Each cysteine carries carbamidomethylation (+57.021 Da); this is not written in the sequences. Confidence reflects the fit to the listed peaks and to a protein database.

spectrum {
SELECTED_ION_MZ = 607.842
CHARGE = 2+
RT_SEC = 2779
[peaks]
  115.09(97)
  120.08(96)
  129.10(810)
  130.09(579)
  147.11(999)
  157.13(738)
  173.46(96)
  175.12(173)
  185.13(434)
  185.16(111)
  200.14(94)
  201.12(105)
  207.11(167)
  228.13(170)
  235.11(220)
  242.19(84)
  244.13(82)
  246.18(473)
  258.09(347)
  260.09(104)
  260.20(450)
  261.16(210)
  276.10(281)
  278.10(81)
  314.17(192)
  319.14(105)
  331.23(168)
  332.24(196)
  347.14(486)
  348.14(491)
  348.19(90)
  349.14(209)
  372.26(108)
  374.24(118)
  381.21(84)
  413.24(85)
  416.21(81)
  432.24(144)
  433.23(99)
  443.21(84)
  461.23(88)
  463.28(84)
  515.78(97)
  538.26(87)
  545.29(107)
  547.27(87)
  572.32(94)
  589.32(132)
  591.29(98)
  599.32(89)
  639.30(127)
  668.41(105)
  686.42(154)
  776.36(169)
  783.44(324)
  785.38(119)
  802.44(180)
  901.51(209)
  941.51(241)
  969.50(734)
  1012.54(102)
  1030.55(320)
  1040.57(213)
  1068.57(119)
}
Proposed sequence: ALEVVRN[Deamidated]GEVK, probability 0.99
Mods: deamidation on N7
Elemental formula: C52H91N15O18
Share of listed intensity explained: 53%
Backbone bonds with an ion: 8 of 10
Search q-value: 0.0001
Precursor neutral mass: 1213.669 Da
Peaks accounted for: 147.11 [y1], 246.18 [y2], 432.24 [y4], 547.27 [y5], 802.44 [y7], 901.51 [y8], 1030.55 [y9], 515.78 [y9 2+], 572.32 [y10 2+], 185.13 [b2], 314.17 [b3], 413.24 [b4], 668.41 [b6], 783.44 [b7], 969.50 [b9], 1068.57 [b10], 129.10 [y1-H2O], 130.09 [y1-NH3], 1012.54 [y9-H2O], 157.13 [a2], 941.51 [a9], 1040.57 [a10]

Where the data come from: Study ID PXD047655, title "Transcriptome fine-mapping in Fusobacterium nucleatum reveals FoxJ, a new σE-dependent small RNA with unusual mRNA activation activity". organism=Fusobacterium nucleatum subsp. nucleatum ATCC 23726. Sample conditions: strain: ATCC 23726; material: cells; genome: NZ_CP028109.1. Proteins were subjected to digestion with trypsin. Acquisition: HCD on Orbitrap Fusion.